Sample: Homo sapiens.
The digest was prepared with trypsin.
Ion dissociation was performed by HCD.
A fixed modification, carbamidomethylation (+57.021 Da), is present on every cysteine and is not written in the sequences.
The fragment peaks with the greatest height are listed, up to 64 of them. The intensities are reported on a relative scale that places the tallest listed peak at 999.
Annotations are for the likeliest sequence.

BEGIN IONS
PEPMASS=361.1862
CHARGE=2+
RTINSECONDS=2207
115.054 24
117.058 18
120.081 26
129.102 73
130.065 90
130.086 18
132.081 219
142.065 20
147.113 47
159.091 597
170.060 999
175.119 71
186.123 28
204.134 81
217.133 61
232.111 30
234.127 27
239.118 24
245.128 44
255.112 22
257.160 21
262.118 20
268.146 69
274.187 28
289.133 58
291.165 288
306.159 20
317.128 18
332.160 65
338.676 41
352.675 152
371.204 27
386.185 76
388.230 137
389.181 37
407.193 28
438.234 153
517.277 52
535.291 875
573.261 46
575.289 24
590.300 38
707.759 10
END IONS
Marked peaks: 535.291 [y5] | 159.091 [W immonium] | 291.165 [y3] | 438.234 [y4] | 352.675 [parent-NH3^2+] | 204.134 [y2] | 129.102 [y1-H2O] | 268.146 [y5^2+] | 332.160 [int(PFS)] | 217.133 [int(PF-CO)] | 517.277 [y5-H2O] | 147.113 [y1] | 245.128 [int(PF)] | 389.181 [int(PFSG)] | 186.123 [y2-H2O] | 120.081 [F immonium] | 130.086 [y1-NH3]
Suggested sequence: WPFSGK
Probability correct: 99%
Close rivals: none
Modified residues: none
Chemical formula: C36H48N8O8
Backbone bonds with an ion: 5 of 5
Protein: Choline-phosphate cytidylyltransferase A (PCYT1A, P49585)
Protein's organism: Homo sapiens
Neutral mass: 720.358 Da
Order not fixed by the main ion series: none